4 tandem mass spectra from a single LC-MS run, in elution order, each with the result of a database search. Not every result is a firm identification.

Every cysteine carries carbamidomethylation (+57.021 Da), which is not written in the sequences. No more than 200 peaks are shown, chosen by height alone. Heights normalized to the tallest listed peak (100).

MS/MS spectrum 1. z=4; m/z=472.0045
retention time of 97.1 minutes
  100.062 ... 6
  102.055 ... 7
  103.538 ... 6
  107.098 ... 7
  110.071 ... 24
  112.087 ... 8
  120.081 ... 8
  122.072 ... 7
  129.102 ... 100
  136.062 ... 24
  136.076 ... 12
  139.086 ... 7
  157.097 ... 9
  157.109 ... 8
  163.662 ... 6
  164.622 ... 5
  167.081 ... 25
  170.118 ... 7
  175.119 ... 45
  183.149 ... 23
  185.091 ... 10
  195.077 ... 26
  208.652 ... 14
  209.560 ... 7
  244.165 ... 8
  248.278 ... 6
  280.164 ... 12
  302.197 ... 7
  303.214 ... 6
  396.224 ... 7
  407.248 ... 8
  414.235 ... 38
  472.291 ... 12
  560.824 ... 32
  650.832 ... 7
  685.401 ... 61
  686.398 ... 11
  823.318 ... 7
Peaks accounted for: y1 175.12 | y2 303.21 | y3++ 208.65 | y6 685.40 | y7++ 407.25 | b4 414.24 | y1-H2O 157.11 | b4-H2O 396.22 | imm. E 102.06 | imm. R-NH3 112.09 | y6 iso1 686.40
Rank 1: KGVEPSPS[+79.9663]PIKPGDIKR
P(correct): 0.55
Not ruled out: KGVEPS[+79.9663]PSPIKPGDIKR 0.30
Protein: Ubiquitin recognition factor in ER-associated degradation protein 1 (UFD1, Q92890) | Protein's organism: Homo sapiens

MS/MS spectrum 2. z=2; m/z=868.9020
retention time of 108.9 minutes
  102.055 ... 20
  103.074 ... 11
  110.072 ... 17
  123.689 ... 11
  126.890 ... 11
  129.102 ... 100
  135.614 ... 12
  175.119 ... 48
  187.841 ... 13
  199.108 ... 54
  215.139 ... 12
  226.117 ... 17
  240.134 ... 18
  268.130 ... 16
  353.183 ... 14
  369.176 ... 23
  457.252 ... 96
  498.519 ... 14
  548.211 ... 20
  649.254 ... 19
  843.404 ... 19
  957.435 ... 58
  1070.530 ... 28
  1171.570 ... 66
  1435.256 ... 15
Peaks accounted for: y1 175.12 | y4 457.25 | y8 843.40 | y9 957.44 | y10 1070.53 | y11 1171.57 | b2 199.11 | b3-H3PO4 268.13 | b4-H3PO4 369.18 | b5-H2O 548.21 | b6-H2O 649.25 | internal TL 215.14 | internal APA 240.13
Rank 1: TPS[+79.9663]TVTLNNNSAPANR
P(correct): 0.90
Not ruled out: TPST[+79.9663]VTLNNNSAPANR 0.10
Mods: phosphorylation on S3 | Calculated monoisotopic mass: 1735.7890 Da | Precursor error: +0.2 ppm | Protein: Kinase D-interacting substrate of 220 kDa (KIDINS220, Q9ULH0) | Protein's organism: Homo sapiens | Order not shown by the fragments: T1-P2, S3-V5, N9-A12, P13-N15

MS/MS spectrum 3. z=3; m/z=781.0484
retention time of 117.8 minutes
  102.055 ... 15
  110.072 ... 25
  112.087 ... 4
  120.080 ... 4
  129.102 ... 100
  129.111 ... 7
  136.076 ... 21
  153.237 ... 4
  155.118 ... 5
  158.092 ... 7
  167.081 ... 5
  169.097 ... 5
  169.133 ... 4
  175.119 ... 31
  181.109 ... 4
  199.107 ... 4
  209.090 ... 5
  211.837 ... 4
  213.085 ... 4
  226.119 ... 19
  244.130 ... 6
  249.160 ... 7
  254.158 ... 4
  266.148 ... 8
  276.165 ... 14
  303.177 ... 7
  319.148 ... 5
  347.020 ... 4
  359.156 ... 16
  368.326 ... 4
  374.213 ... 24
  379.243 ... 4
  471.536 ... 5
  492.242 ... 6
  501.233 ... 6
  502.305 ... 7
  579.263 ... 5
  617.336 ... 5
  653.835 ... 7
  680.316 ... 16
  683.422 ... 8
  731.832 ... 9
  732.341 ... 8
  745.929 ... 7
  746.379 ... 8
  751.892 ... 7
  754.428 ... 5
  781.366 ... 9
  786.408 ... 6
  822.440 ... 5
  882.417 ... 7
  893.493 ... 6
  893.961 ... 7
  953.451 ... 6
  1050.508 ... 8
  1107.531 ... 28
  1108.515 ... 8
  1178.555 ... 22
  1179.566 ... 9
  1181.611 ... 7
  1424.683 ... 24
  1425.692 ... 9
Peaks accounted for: y1 175.12 | y2 276.17 | y4 492.24 | y6 680.32 | y8 882.42 | y9 953.45 | y10 1050.51 | y11 1107.53 | y12 1178.56 | y13++ 653.84 | y15++ 751.89 | b2 244.13 | b3 359.16 | y1-NH3 158.09 | y16-H3PO4++ 786.41 | b2-H2O 226.12 | imm. E 102.06 | imm. R-NH3 112.09 | y12 iso1 1179.57
Rank 1: DKDVTLS[+79.9663]PVKAGPATTTSSETR
P(correct): 0.98
Mods: phosphorylation on S7 | Calculated monoisotopic mass: 2340.1210 Da | Precursor error: +1.0 ppm | Protein: Biorientation of chromosomes in cell division protein 1-like 1 (BOD1L1, Q8NFC6) | Protein's organism: Homo sapiens | Order not shown by the fragments: D1-K2, V4-S7, P8-V9, T17-S18, S19-E20

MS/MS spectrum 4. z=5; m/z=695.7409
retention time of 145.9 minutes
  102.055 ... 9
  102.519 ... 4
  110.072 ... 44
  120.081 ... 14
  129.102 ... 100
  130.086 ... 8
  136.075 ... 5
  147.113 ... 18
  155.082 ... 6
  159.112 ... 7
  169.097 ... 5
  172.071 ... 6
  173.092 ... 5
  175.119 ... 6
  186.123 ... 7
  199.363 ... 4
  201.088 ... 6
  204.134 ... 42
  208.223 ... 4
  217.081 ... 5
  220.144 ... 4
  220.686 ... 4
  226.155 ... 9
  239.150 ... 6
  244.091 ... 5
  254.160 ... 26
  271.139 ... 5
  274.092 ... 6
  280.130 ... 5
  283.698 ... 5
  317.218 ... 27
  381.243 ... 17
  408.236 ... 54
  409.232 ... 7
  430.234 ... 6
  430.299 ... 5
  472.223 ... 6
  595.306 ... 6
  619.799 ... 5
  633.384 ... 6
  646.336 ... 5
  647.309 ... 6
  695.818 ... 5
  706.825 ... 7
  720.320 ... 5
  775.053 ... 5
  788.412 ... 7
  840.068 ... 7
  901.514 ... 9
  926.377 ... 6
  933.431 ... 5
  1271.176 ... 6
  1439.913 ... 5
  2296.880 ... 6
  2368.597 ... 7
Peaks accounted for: y1 147.11 | y2 204.13 | y3 317.22 | y3++ 159.11 | y4 430.30 | y8 901.51 | b2 254.16 | b7++ 430.23 | y1-H2O 129.10 | y1-NH3 130.09 | y2-H2O 186.12 | b4-H3PO4 408.24 | b6-H3PO4 633.38 | b7-H3PO4++ 381.24 | internal PA 169.10 | internal PK 226.16 | internal PCTI 472.22 | imm. E 102.06 | imm. H 110.07 | imm. F 120.08
Rank 1: RPAT[+79.9663]PKKPVGEVHSQFSTGHANS[+79.9663]PCTIIIGK
P(correct): 0.55
Not ruled out: RPAT[+79.9663]PKKPVGEVHS[+79.9663]QFSTGHANSPCTIIIGK 0.15; RPAT[+79.9663]PKKPVGEVHSQFS[+79.9663]TGHANSPCTIIIGK 0.15; RPAT[+79.9663]PKKPVGEVHSQFST[+79.9663]GHANSPCTIIIGK 0.05
Protein: Proliferation marker protein Ki-67 (MKI67, P46013) | Protein's organism: Homo sapiens

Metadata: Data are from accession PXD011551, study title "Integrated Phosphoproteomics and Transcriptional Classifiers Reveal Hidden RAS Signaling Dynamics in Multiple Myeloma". Sampled organism(s): Homo sapiens. Conditions of this sample: health: multiple myeloma; strain: MM.1S; extract: phosphopeptide enrichment (Fe3+-IMAC). Proteins were proteolysed with trypsin. How were the spectra acquired? On Q Exactive Plus, using HCD.